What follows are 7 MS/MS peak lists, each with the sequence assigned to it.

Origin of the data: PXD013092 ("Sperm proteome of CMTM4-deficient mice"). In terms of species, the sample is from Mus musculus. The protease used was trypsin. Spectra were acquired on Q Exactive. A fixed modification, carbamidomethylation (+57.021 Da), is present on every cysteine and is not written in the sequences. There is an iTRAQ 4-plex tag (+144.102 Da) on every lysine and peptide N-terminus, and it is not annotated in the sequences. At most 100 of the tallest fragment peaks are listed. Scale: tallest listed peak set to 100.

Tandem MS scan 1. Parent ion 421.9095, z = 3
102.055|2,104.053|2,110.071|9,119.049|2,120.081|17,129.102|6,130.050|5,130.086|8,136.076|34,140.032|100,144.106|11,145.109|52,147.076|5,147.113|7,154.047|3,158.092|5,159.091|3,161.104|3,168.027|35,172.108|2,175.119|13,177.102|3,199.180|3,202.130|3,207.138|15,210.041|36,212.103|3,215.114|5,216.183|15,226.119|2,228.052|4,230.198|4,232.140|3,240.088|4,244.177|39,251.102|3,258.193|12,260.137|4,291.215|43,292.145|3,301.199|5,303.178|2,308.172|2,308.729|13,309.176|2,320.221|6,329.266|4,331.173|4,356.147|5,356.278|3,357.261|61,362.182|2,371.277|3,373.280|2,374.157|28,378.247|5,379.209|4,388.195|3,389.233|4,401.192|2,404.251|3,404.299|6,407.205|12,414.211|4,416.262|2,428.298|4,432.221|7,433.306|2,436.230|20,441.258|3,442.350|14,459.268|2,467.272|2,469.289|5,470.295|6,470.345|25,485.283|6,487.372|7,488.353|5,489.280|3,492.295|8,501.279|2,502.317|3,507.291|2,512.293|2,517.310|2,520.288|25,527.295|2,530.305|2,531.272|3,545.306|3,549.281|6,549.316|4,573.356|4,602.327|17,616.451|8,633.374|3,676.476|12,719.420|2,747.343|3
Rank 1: GETLGLIGFGR (90%)
Formula: C54[13C]3H94N15[15N]O16 | Backbone bonds with an ion: 10 of 10 | Protein's organism: Mus musculus
Explained peaks: 145.109 [whole tag], 436.230 [y4], 602.327 [b5], 120.081 [Imm-F], 175.119 [y1], 432.221 [b3], 158.092 [y1-NH3], 215.114 [y2-NH3], 414.211 [b3-H2O], 331.173 [b2], 549.316 [y5], 379.209 [y3], 545.306 [b4], 202.130 [b1], 232.140 [y2], 102.055 [Imm-E], 527.295 [b4-H2O], 517.310 [a4], 362.182 [y3-NH3], 719.420 [y7], 303.178 [a2]

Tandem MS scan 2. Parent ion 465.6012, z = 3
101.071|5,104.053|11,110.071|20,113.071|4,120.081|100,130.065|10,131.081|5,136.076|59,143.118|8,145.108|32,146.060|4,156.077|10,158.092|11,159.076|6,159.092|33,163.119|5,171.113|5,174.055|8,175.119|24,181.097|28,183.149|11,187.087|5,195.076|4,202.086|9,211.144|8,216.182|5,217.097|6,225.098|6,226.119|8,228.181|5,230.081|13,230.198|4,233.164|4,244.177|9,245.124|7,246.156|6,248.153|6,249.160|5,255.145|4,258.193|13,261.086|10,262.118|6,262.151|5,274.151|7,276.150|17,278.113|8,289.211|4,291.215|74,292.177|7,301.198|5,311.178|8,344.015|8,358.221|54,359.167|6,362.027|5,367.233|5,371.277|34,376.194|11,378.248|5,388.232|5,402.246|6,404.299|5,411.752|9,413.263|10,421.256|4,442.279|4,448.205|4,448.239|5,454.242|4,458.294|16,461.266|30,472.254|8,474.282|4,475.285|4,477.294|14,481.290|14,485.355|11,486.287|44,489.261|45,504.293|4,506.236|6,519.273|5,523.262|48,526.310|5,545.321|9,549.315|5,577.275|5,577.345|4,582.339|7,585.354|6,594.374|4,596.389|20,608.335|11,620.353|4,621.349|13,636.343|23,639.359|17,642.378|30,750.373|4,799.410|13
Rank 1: ILPQYIFNSR (99%)
Formula: C63[13C]3H103N16[15N]O16 | Backbone bonds with an ion: 8 of 9 | Protein's organism: Mus musculus
Explained peaks: 120.081 [Imm-F], 136.076 [Imm-Y], 523.262 [y4], 371.277 [b2], 145.108 [whole tag], 175.119 [y1], 636.343 [y5], 596.389 [b4], 258.193 [b1], 799.410 [y6], 158.092 [y1-NH3], 376.194 [y3], 245.124 [y2-NH3], 359.167 [y3-NH3], 506.236 [y4-NH3], 101.071 [Imm-Q], 262.151 [y2], 230.198 [a1]

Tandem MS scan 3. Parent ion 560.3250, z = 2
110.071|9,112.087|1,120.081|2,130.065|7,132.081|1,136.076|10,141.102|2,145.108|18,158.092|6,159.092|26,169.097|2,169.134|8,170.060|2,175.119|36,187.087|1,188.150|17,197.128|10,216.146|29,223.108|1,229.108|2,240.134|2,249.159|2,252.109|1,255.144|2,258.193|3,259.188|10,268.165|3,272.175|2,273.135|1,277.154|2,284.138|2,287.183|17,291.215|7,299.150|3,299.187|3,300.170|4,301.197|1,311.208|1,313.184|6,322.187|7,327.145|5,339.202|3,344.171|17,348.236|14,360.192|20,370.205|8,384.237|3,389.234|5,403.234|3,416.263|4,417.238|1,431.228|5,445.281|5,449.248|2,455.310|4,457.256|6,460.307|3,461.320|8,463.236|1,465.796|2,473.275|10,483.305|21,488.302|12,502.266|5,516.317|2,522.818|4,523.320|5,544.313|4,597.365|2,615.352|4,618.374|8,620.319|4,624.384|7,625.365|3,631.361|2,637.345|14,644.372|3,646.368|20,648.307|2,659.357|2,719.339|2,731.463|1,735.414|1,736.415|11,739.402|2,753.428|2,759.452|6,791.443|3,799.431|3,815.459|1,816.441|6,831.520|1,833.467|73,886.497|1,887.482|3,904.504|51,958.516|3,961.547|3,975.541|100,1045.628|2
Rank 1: AAPVYLWR (99%)
Formula: C52[13C]3H82N13[15N]O11 | Backbone bonds with an ion: 7 of 7
Explained peaks: 833.467 [y6], 904.504 [y7], 175.119 [y1], 216.146 [b1], 159.092 [Imm-W], 483.305 [b4], 360.192 [PVY internal], 646.368 [b5], 145.108 [whole tag], 188.150 [a1], 287.183 [b2], 344.171 [y2-NH3], 637.345 [y4], 736.415 [y5], 197.128 [PV internal], 136.076 [Imm-Y], 259.188 [a2], 473.275 [PVYL internal], 618.374 [a5], 169.134 [PV-CO internal], 158.092 [y1-NH3], 457.256 [y3-NH3], 759.452 [b6], 816.441 [y6-NH3], 431.228 [APVY internal], 455.310 [a4], 620.319 [y4-NH3], 300.170 [LW internal], 268.165 [APV internal], 887.482 [y7-NH3], 384.237 [b3], 249.159 [YL-CO internal], 141.102 [AP-CO internal], 277.154 [YL internal], 272.175 [LW-CO internal], 659.357 [PVYLW internal], 169.097 [AP internal], 112.087 [Imm-R-NH3], 463.236 [YLW internal], 417.238 [y6++]

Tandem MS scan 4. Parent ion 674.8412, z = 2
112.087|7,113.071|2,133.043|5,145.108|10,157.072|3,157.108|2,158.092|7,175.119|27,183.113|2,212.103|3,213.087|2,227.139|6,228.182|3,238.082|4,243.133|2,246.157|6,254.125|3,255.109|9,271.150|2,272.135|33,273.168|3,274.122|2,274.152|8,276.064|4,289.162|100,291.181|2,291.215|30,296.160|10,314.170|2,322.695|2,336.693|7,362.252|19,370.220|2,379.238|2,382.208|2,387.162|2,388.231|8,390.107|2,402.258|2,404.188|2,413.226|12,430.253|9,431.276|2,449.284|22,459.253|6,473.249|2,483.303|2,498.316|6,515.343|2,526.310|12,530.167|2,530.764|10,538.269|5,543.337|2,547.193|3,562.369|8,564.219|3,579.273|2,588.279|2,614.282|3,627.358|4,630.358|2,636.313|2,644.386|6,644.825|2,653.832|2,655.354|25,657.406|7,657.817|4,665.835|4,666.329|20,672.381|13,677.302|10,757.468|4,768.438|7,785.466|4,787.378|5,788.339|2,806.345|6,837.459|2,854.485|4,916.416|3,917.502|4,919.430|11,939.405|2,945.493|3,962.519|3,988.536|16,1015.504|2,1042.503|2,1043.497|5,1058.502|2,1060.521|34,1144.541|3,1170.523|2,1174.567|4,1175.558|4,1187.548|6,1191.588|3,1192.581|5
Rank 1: ERLELCDNR (99%)
Formula: C51[13C]3H93N18[15N]O19S | Backbone bonds with an ion: 8 of 8 | Protein's organism: Mus musculus
Explained peaks: 289.162 [y2], 1060.521 [b7], 272.135 [y2-NH3], 175.119 [y1], 655.354 [b4-NH3], 666.329 [precursor-NH3++], 672.381 [b4], 526.310 [b3-NH3], 413.226 [b2-NH3], 919.430 [y7], 530.764 [b7++], 677.302 [y5], 145.108 [whole tag], 430.253 [b2], 274.152 [b1], 768.438 [b5-NH3], 336.693 [b4++], 158.092 [y1-NH3], 112.087 [Imm-R-NH3], 806.345 [y6], 246.157 [a1], 644.386 [a4], 133.043 [Imm-C(cam)], 1043.497 [b7-NH3], 538.269 [y8++], 785.466 [b5], 276.064 [CD internal], 757.468 [a5], 665.835 [precursor-H2O++], 917.502 [a6], 1174.567 [b8], 564.219 [y4], 547.193 [y4-NH3], 945.493 [b6], 402.258 [a2], 1058.502 [y8-NH3], 243.133 [LE internal], 543.337 [b3], 157.108 [y1-H2O], 387.162 [y3-NH3], 404.188 [y3], 788.339 [y6-H2O], 271.150 [y2-H2O], 515.343 [a3], 473.249 [b6++], 274.122 [LC internal], 1042.503 [b7-H2O], 579.273 [b8-NH3++], 390.107 [CDN internal]

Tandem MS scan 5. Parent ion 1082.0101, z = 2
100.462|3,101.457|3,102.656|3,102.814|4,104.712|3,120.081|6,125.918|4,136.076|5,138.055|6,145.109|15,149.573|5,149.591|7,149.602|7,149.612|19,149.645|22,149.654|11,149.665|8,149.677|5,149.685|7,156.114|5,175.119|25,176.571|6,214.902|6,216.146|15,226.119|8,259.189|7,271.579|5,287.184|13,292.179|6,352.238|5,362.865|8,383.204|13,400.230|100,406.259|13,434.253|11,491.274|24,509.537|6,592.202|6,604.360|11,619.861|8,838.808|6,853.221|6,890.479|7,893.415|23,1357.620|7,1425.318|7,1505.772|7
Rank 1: AAFGISDSYVDGSSFDPQR (99%)
Formula: C92[13C]3H139N24[15N]O33 | Backbone bonds with an ion: 9 of 18 | Protein's organism: Mus musculus
Explained peaks: 400.230 [y3], 175.119 [y1], 491.274 [b4], 893.415 [y8], 145.109 [whole tag], 216.146 [b1], 287.184 [b2], 406.259 [a3], 383.204 [y3-NH3], 604.360 [b5], 434.253 [b3], 226.119 [PQ internal], 1357.620 [y12], 259.189 [a2], 120.081 [Imm-F], 136.076 [Imm-Y]

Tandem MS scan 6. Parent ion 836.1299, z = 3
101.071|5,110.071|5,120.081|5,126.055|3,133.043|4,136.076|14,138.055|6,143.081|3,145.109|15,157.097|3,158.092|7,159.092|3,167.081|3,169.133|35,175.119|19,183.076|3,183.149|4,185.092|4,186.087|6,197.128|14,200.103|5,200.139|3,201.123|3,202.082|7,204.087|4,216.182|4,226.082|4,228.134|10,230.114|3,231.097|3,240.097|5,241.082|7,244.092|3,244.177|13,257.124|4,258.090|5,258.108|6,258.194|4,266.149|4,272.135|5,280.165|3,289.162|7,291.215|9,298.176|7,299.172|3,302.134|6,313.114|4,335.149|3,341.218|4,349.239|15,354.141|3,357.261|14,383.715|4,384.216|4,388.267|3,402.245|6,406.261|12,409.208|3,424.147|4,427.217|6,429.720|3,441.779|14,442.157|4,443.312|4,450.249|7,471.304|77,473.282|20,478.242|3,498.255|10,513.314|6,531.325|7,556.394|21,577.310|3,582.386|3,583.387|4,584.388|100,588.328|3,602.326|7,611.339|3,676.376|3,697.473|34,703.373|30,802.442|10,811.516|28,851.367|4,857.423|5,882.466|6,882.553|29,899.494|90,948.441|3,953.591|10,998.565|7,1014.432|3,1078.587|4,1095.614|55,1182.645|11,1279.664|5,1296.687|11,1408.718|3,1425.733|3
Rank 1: VINIINAAQENSPVPVTEALNR (99%)
Formula: C106[13C]3H184N31[15N]O35 | Backbone bonds with an ion: 21 of 21 | Protein's organism: Mus musculus
Explained peaks: 584.388 [b4], 899.494 [y8], 471.304 [b3], 1095.614 [y10], 169.133 [PV-CO internal], 697.473 [b5], 703.373 [y6], 882.553 [b7], 811.516 [b6], 556.394 [a4], 473.282 [y4], 175.119 [y1], 145.109 [whole tag], 197.128 [PV internal], 357.261 [b2], 244.177 [b1], 1296.687 [y12], 1182.645 [y11], 228.134 [IN internal], 953.591 [b8], 802.442 [y7], 498.255 [PVTEA internal], 202.082 [NS internal], 298.176 [PVT internal], 158.092 [y1-NH3], 602.326 [y5], 998.565 [y9], 289.162 [y2], 450.249 [y8++], 427.217 [PVTE internal], 302.134 [TEA internal], 258.108 [QE internal], 186.087 [NA internal], 882.466 [y8-NH3], 402.245 [y3], 240.097 [QE-H2O internal], 272.135 [y2-NH3], 200.103 [AQ internal], 1279.664 [y12-NH3], 101.071 [Imm-Q], 216.182 [a1], 1078.587 [y10-NH3], 443.312 [a3], 185.092 [SP internal], 341.218 [INI internal], 257.124 [NAA internal], 226.082 [EN-H2O internal], 201.123 [VT internal], 244.092 [EN internal], 167.081 [SP-H2O internal], 611.339 [PVTEAL internal], 143.081 [AA internal], 280.165 [PVT-H2O internal], 299.172 [INA internal], 230.114 [QE-CO internal], 231.097 [TE internal], 200.139 [IN-CO internal], 1425.733 [y13], 157.097 [SP-CO internal], 1408.718 [y13-NH3]

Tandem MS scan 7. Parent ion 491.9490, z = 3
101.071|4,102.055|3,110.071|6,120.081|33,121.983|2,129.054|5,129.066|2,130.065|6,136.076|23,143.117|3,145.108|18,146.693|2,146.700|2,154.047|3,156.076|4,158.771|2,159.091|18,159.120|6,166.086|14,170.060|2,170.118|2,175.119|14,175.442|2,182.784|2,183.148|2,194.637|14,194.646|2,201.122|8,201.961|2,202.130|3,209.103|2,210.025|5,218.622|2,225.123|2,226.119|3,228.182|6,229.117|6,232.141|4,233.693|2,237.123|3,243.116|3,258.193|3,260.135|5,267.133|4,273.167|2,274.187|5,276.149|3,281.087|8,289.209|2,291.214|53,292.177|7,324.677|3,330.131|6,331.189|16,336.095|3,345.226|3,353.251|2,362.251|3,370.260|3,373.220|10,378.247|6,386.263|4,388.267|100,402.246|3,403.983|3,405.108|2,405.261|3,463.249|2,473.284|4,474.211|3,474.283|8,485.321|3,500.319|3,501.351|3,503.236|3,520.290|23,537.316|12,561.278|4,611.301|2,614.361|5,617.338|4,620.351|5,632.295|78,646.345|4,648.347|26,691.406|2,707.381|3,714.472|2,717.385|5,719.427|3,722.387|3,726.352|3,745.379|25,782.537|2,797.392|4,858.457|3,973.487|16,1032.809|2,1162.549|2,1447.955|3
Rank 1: WWDIIDIPK (99%)
Formula: C67[13C]6H108N14[15N]2O16 | Backbone bonds with an ion: 7 of 8 | Protein's organism: Mus musculus
Explained peaks: 388.267 [y2], 632.295 [b3], 291.214 [y1], 745.379 [b4], 145.108 [whole tag], 159.091 [Imm-W], 331.189 [b1], 973.487 [b6], 194.637 [y2++], 201.122 [DI-CO internal], 229.117 [DI internal], 274.187 [y1-NH3], 717.385 [a4], 858.457 [b5], 501.351 [y3]